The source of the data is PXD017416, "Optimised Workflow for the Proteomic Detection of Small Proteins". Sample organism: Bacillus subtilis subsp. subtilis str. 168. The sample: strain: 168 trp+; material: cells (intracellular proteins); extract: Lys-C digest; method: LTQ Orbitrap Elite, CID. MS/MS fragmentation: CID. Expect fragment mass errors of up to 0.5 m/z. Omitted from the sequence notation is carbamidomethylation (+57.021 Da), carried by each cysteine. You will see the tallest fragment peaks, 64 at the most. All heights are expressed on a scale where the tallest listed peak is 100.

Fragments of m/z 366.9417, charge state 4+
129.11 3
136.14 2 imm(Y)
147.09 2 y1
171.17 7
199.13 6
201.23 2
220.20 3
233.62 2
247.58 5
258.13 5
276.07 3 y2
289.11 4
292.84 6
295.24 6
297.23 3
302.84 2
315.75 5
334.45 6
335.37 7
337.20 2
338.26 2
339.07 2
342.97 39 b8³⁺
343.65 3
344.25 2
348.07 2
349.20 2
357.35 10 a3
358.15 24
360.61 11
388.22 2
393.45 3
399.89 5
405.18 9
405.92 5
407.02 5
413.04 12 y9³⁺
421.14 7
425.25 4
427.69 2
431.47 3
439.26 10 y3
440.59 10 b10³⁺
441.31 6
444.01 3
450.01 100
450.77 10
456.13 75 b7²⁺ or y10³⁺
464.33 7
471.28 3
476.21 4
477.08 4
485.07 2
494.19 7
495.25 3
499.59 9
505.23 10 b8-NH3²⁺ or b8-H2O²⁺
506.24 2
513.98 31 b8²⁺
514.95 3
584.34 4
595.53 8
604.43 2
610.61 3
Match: VERQRELDYEK (high, 99%)
Modifications: none | Monoisotopic mass: 1463.7369 Da | Cleavages seen: 4 of 10 | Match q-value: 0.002 | Protein's organism: Bacillus subtilis